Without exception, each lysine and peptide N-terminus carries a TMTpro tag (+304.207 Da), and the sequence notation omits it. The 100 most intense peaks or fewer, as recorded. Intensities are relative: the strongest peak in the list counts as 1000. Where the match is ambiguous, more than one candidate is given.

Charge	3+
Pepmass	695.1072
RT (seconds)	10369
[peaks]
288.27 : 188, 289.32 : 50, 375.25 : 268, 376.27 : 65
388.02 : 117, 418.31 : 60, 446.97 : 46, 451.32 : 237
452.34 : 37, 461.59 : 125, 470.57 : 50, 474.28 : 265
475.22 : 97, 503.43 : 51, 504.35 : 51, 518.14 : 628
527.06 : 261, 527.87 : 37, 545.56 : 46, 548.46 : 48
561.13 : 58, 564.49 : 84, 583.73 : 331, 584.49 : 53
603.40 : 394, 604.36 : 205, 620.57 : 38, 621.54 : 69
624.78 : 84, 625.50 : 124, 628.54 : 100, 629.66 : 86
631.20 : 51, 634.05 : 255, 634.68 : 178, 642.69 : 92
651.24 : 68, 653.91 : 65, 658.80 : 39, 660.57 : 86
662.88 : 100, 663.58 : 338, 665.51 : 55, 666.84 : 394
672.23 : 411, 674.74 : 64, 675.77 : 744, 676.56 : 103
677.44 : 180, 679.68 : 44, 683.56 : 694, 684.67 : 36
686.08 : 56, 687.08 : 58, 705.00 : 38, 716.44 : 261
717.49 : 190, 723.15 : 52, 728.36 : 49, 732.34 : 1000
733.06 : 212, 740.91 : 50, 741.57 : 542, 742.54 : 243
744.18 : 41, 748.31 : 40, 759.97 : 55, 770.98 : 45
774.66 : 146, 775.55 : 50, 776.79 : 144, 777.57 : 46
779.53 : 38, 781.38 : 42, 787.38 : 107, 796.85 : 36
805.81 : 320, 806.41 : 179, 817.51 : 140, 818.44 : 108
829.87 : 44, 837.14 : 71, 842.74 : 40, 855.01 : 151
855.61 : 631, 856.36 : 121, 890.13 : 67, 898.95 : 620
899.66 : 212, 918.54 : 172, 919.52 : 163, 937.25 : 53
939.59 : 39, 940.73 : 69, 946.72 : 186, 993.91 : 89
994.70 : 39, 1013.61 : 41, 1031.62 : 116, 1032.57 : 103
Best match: LPILPTLLTTLEVSLR
Conf.: 99%
Modifications: only the fixed ones
Theoretical neutral mass: 2082.2989 Da
Intensity explained: 33%
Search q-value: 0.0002
Protein match: Nucleoporin NUP188 (NUP188, Q5SRE5)
Residues: 1310-1325
Protein's organism: Homo sapiens
Order not fixed by the main ion series: P2-I3, P5-T6, L15-R16
Interpreted peaks: y2 at 288.27; y3 at 375.25; y4 at 474.28; y5 at 603.40; y6 at 716.44; y7 at 817.51; y8 at 918.54; y9 at 1031.62; y12^2 at 672.23; b1 at 418.31; b3 at 628.54; b4 at 741.57; b6 at 939.59; b8^2 at 583.73; b9^2 at 634.05; b12^2 at 805.81; b13^2 at 855.01; b14^2 at 898.95; y3+i at 376.27; y4+i at 475.22; y5+i at 604.36; b4+i at 742.54

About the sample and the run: The sample comes from Homo sapiens. Experimental condition: strain: HEK293T; material: cultured cells; extract: AHA-labelled newly synthesized proteins, streptavidin enrichment. Digestion was done with trypsin. Setup: Orbitrap Fusion Lumos, CID. Fragments were measured at unit resolution, so match them within 0.5 m/z.